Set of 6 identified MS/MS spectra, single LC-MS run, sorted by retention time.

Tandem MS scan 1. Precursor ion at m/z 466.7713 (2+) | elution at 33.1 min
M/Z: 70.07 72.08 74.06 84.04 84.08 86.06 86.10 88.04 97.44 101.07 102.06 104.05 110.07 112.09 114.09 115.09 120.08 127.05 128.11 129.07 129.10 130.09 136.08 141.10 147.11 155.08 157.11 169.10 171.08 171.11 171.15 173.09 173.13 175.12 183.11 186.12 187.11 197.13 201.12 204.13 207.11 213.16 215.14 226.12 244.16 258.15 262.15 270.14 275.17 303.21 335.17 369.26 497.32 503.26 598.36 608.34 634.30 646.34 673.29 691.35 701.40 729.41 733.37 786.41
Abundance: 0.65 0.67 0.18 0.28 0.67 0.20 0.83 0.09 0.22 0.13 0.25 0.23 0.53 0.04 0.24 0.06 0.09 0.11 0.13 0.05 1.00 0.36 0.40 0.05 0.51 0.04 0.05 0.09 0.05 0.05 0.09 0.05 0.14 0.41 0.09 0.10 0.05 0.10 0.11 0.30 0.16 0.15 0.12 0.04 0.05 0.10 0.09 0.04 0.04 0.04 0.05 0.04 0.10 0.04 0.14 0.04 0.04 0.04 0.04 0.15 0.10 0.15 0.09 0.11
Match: RVIQTMGK
Confidence in the match: 0.98
Modifications: none
Theoretical neutral mass: 931.5273 Da
Fragment ions:
m/z 72.08: immonium V
m/z 74.06: immonium T
m/z 84.04: immonium Q-NH3
m/z 84.08: immonium K-NH3
m/z 86.10: immonium L/I
m/z 101.07: immonium Q
m/z 104.05: immonium M
m/z 112.09: immonium R-NH3
m/z 129.10: y1-H2O
m/z 130.09: y1-NH3
m/z 147.11: y1
m/z 186.12: y2-H2O
m/z 187.11: y2-NH3
m/z 204.13: y2
m/z 335.17: y3
m/z 369.26: b3
m/z 497.32: b4
m/z 598.36: b5
m/z 729.41: b6

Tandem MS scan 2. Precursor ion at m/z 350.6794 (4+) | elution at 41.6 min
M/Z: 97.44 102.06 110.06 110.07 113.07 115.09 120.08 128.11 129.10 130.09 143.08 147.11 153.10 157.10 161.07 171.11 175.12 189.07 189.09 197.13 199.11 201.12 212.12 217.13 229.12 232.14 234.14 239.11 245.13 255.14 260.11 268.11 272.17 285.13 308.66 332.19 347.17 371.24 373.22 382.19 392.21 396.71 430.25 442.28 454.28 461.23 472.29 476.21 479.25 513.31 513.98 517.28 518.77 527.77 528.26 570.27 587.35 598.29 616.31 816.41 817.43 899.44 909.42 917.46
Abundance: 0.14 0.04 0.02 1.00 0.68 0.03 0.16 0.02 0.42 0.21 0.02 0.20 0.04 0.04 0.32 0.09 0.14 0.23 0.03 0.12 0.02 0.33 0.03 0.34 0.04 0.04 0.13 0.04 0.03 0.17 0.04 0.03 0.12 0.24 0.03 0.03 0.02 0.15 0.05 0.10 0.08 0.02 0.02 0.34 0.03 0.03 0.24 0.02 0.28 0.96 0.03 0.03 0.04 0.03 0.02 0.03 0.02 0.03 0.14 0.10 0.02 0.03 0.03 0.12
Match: TPFHTSLHSGTSK
Confidence in the match: 0.99
Modifications: none
Theoretical neutral mass: 1398.6892 Da
Species: Mus musculus
Fragment ions:
m/z 110.07: immonium H
m/z 120.08: immonium F
m/z 129.10: y1-H2O
m/z 130.09: y1-NH3
m/z 147.11: y1
m/z 171.11: a2
m/z 199.11: b2
m/z 234.14: y2
m/z 308.66: y6²⁺
m/z 382.19: internal PFH
m/z 392.21: y4
m/z 461.23: b8²⁺
m/z 479.25: y5
m/z 518.77: y10-H2O²⁺
m/z 527.77: y10²⁺
m/z 570.27: internal PFHTS
m/z 598.29: y6-H2O
m/z 616.31: y6
m/z 816.41: y8
m/z 899.44: y9-H2O
m/z 917.46: y9

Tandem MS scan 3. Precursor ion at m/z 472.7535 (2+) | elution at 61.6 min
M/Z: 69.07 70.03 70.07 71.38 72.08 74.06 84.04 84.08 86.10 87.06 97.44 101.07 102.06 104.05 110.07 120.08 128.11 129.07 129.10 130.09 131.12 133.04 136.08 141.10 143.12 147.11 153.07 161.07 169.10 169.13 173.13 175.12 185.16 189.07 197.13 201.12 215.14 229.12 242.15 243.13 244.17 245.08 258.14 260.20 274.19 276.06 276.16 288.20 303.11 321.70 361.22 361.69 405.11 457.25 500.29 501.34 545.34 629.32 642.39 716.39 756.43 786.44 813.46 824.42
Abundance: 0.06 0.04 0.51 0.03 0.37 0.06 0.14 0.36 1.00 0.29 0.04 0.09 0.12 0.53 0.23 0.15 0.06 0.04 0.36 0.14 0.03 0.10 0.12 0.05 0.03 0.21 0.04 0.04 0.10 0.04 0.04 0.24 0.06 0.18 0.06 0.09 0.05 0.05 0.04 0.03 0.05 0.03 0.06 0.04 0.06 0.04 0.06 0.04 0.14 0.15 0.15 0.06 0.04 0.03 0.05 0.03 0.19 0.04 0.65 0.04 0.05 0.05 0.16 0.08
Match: MGNPALSVR
Confidence in the match: 0.99
Modifications: none
Theoretical neutral mass: 943.4909 Da
Species: Mus musculus
Fragment ions:
m/z 70.07: immonium P
m/z 72.08: immonium V
m/z 86.10: immonium L/I
m/z 87.06: immonium N
m/z 104.05: immonium M
m/z 141.10: internal PA-CO
m/z 161.07: a2
m/z 169.10: internal PA
m/z 173.13: internal LS-CO
m/z 175.12: y1
m/z 189.07: b2
m/z 201.12: internal LS
m/z 274.19: y2
m/z 303.11: b3
m/z 321.70: y6²⁺
m/z 361.22: y3
m/z 545.34: y5
m/z 642.39: y6
m/z 756.43: y7
m/z 813.46: y8

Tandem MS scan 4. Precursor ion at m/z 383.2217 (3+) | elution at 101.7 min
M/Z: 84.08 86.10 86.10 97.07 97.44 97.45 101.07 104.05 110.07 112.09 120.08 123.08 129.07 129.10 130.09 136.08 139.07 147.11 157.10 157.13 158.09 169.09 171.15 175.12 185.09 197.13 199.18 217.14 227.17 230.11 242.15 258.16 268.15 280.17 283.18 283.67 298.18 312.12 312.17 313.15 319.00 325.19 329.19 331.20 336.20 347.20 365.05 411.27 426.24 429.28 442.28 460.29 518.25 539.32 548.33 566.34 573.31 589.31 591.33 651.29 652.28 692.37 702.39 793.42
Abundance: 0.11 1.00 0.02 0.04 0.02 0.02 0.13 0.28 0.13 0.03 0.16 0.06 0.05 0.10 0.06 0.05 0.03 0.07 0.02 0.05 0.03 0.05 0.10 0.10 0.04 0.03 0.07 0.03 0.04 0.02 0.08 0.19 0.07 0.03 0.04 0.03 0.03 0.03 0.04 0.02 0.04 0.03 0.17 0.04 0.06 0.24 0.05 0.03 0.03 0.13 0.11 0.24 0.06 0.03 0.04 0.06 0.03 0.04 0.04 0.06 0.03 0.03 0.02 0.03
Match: GAILTTMLATR
Confidence in the match: 0.99
Modifications: none
Theoretical neutral mass: 1146.6431 Da
Fragment ions:
m/z 86.10: immonium L/I
m/z 101.07: a2
m/z 104.05: immonium M
m/z 112.09: immonium R-NH3
m/z 129.07: b2
m/z 158.09: y1-NH3
m/z 175.12: y1
m/z 199.18: internal IL-CO
m/z 227.17: internal IL
m/z 242.15: b3
m/z 258.16: y2-H2O
m/z 329.19: y3-H2O
m/z 347.20: y3
m/z 442.28: y4-H2O
m/z 460.29: y4
m/z 539.32: b6-H2O
m/z 573.31: y5-H2O
m/z 591.33: y5
m/z 692.37: y6
m/z 793.42: y7

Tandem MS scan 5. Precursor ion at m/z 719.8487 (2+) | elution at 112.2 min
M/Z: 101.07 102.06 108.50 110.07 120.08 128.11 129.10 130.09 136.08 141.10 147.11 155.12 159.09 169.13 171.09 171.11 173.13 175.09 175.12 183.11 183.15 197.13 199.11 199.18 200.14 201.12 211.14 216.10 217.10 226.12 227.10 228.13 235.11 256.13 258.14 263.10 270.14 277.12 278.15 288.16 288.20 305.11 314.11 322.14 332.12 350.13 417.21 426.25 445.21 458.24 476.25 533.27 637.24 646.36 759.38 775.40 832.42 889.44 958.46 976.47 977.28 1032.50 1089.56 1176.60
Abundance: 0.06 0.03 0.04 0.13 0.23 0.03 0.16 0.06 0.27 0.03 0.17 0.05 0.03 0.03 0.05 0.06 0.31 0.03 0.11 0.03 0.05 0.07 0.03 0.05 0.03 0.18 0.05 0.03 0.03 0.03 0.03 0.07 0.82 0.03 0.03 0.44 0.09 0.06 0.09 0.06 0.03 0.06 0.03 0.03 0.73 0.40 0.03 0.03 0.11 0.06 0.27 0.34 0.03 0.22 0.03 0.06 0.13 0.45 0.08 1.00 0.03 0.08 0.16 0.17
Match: DFSISGGELGPTMK
Confidence in the match: 0.99
Modifications: none
Theoretical neutral mass: 1437.6810 Da
Species: Mus musculus
Fragment ions:
m/z 102.06: immonium E
m/z 120.08: immonium F
m/z 129.10: y1-H2O
m/z 130.09: y1-NH3
m/z 147.11: y1
m/z 171.11: internal LG
m/z 173.13: internal SI-CO
m/z 183.11: internal SI-H2O
m/z 199.11: internal PT
m/z 201.12: internal SI
m/z 235.11: a2
m/z 256.13: internal GPT
m/z 258.14: internal ISG
m/z 263.10: b2
m/z 270.14: internal SIS-H2O
m/z 278.15: y2
m/z 288.16: internal SIS
m/z 322.14: a3
m/z 332.12: b3-H2O
m/z 350.13: b3
m/z 445.21: b4-H2O
m/z 458.24: y4-H2O
m/z 476.25: y4
m/z 533.27: y5
m/z 646.36: y6
m/z 775.40: y7
m/z 832.42: y8
m/z 889.44: y9
m/z 958.46: y10-H2O
m/z 976.47: y10
m/z 1089.56: y11
m/z 1176.60: y12

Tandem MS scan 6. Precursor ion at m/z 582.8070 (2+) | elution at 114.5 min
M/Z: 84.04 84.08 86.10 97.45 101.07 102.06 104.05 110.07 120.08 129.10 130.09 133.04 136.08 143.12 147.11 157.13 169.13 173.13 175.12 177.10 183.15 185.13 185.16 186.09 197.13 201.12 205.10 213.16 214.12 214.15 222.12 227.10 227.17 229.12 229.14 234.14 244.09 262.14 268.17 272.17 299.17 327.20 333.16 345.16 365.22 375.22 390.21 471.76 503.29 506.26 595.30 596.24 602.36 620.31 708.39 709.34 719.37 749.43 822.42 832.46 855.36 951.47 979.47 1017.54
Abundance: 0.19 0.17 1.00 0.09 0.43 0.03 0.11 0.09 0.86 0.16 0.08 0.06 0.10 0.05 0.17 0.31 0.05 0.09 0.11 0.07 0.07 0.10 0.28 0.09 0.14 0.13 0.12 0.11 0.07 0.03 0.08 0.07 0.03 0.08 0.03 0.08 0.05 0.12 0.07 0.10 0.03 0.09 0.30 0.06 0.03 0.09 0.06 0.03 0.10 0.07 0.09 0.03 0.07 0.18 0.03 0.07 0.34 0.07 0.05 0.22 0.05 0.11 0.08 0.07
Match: FGQIVNMLDK
Confidence in the match: 0.99
Modifications: none
Theoretical neutral mass: 1163.6009 Da
Species: Mus musculus
Fragment ions:
m/z 84.04: immonium Q-NH3
m/z 84.08: immonium K-NH3
m/z 86.10: immonium L/I
m/z 101.07: immonium Q
m/z 104.05: immonium M
m/z 120.08: immonium F
m/z 129.10: y1-H2O
m/z 130.09: y1-NH3
m/z 147.11: y1
m/z 177.10: a2
m/z 185.16: internal IV-CO
m/z 186.09: internal GQ
m/z 201.12: internal LD-CO
m/z 205.10: b2
m/z 213.16: internal IV
m/z 214.12: internal VN
m/z 229.12: internal LD
m/z 262.14: y2
m/z 299.17: internal GQI
m/z 327.20: internal IVN
m/z 333.16: b3
m/z 345.16: internal VNM
m/z 375.22: y3
m/z 471.76: y8-H2O²⁺
m/z 506.26: y4
m/z 620.31: y5
m/z 719.37: y6
m/z 832.46: y7
m/z 1017.54: y9

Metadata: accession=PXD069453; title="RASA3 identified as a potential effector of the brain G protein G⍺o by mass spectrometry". The sample under study is from Mus musculus. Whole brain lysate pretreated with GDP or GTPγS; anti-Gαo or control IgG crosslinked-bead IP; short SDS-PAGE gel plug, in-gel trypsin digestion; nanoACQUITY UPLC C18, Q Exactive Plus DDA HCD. Experimental condition: material: whole brain lysate immunoprecipitate; treatment: anti-Gαo IP, GDP; dose: 100 µM nucleotide; extract: gel plug in-gel tryptic digest. Peptides were generated by digestion with trypsin. Spectra were acquired by HCD fragmentation; the instrument was Q Exactive Plus.